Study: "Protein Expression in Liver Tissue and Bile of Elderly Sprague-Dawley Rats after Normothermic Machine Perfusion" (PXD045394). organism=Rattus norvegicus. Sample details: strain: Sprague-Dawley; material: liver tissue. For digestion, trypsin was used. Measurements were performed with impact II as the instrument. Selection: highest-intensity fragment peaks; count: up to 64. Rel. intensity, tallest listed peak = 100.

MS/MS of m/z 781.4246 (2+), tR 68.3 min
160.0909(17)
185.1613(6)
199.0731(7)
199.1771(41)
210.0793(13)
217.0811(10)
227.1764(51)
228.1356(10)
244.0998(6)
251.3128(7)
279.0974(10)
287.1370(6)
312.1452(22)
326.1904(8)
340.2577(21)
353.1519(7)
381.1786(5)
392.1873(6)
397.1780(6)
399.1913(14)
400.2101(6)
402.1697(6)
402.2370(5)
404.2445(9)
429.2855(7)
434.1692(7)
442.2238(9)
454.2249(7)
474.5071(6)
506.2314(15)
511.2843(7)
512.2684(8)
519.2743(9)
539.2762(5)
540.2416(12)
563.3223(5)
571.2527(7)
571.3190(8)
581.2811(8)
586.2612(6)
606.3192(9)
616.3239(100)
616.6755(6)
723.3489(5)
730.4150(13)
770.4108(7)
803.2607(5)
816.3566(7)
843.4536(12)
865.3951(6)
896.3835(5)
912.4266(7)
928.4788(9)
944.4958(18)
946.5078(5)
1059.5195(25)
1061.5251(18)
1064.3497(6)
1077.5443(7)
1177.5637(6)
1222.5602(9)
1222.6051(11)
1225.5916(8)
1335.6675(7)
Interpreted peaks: y(4) 404.24 | y(5) 519.27 | y(6) 616.32 | y(8) 843.45 | y(9) 944.50 | y(10) 1059.52 | y(11) 1222.61 | y(12) 1335.67 | b(2) 227.18 | b(3) 340.26 | b(8) 946.51 | a(2) 199.18 | DT internal 217.08 | YD internal 279.10
Peptide: IILYDTNLPDVSAK - 0.99
PTMs: none
Elemental formula: C71H116N16O23
Bond coverage: 8 of 13
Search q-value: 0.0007
Protein: Ketohexokinase (Khk, Q02974)
Residues: 110-123
Organism: Rattus norvegicus
Precursor neutral mass: 1560.835 Da
Order not shown by the fragments: N7-L8, V11-K14